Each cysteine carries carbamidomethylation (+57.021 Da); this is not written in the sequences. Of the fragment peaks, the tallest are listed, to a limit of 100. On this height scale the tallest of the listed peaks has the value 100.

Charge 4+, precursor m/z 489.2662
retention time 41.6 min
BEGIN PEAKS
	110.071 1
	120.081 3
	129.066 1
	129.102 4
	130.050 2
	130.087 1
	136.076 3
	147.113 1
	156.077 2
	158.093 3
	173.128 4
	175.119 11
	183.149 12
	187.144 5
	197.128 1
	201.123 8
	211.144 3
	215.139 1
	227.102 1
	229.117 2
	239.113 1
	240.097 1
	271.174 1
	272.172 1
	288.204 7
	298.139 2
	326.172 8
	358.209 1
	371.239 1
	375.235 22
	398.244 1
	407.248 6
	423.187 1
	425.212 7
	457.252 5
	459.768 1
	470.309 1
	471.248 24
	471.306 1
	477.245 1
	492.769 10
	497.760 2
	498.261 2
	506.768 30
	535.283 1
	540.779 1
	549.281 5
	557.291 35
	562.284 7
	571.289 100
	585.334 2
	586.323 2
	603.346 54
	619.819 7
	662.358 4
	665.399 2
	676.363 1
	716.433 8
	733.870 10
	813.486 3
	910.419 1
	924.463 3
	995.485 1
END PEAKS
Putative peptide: TLRNGRGGEAEPLDLSLR (0.99)
Theoretical neutral mass: 1953.0392 Da; Share of listed intensity explained: 78%; Bonds covered: 11 of 17; Species: Homo sapiens; Measured neutral mass: 1953.036 Da; Stretches of unproven order: T1-L2, N4-E9
Fragment annotation: y1 = 175.119, y2 = 288.204, y3 = 375.235, y5 = 603.346, y6 = 716.433, y7 = 813.486, y7++ = 407.248, b2 = 215.139, b3 = 371.239, b9++ = 471.248, b10++ = 506.768, b11++ = 571.289, b12++ = 619.819, b13++ = 676.363, b14++ = 733.870, y1-NH3 = 158.093, y2-NH3 = 271.174, y3-NH3 = 358.209, y4-H2O = 470.309, y5-H2O = 585.334, y5-NH3 = 586.323, y7-H2O++ = 398.244, b2-H2O = 197.128, b9-NH3 = 924.463, b10-H2O++ = 497.760, b10-NH3++ = 498.261, b11-H2O++ = 562.284, a2 = 187.144, int LS-CO = 173.128, int PL-CO = 183.149, int LS = 201.123, int PL = 211.144, int EP = 227.102, int LD = 229.117, int AEP = 298.139, int PLD = 326.172

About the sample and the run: Sample: Homo sapiens. The digest was prepared with trypsin. The fragments were produced by HCD.